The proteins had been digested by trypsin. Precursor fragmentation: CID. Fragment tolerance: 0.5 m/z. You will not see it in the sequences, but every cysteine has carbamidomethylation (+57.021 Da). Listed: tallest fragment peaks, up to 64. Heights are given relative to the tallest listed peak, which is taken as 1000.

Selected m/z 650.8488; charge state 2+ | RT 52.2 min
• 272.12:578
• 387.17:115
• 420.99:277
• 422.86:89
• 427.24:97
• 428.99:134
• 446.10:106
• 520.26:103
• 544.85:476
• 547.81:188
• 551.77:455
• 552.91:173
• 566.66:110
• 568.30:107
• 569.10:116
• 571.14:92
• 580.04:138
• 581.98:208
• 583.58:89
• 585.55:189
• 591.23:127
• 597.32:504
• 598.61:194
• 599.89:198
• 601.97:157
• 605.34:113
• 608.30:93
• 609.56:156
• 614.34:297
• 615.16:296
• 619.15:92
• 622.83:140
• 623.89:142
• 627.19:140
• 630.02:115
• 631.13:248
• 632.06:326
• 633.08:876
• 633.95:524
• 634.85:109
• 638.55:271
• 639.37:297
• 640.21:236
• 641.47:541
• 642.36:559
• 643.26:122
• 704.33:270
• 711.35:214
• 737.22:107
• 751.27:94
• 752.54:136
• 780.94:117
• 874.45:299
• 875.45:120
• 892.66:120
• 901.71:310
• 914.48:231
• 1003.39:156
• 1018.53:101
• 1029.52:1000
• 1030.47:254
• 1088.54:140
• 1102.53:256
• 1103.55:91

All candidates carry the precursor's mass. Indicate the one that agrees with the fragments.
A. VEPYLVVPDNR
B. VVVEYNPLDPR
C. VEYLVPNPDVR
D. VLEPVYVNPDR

Answer: B

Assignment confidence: almost certain
Fragment annotation:
mz,ion
272.12,y2
387.17,y3
427.24,b4
551.77,y9++
597.32,y5
641.47,parent-H2O++
704.33,b6
711.35,y6
874.45,y7
875.45,y7 M+1
914.48,b8
1003.39,y8
1029.52,b9
1030.47,b9 M+1
1102.53,y9
1103.55,y9 M+1